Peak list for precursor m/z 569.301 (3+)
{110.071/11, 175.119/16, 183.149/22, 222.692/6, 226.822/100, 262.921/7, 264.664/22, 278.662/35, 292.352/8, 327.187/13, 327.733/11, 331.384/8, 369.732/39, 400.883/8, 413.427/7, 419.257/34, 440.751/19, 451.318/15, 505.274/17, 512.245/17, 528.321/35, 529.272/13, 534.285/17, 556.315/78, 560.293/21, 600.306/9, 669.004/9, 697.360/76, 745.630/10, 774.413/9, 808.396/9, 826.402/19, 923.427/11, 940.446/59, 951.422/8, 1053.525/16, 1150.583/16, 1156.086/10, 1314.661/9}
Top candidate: [TMTpro]-GGHPINEPAPQER
Match confidence: very strong
Competing matches: nothing close
Modifications: a TMTpro tag on the N-terminus | Formula: C67[13C]7H117N21[15N]2O23 | Calculated monoisotopic mass: 1704.8868 Da | Explained intensity: 59% | Bond coverage: 9 of 12 | Species: Bdellovibrio bacteriovorus | Order not shown by the fragments: G1-G2, P10-E12
Assignments:
H immonium 110.071
y1 175.119
b3++ 278.662
b4++ 327.187
b2 419.257
b6++ 440.751
b7++ 505.274
y4-NH3 512.245
a3 528.321
y4 529.272
b3 556.315
y5 600.306
y6 697.360
y7-H2O 808.396
y7 826.402
y8-NH3 923.427
y8 940.446
y9 1053.525
y10 1150.583

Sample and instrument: Organism(s): Bdellovibrio bacteriovorus HD100. Recorded for this sample: strain: HD100 and K-12 MG1655; material: cell pellet; genotype: wild type; medium: Ca/HEPES buffer. The proteins were cleaved with trypsin. Which instrument? Orbitrap Fusion Lumos.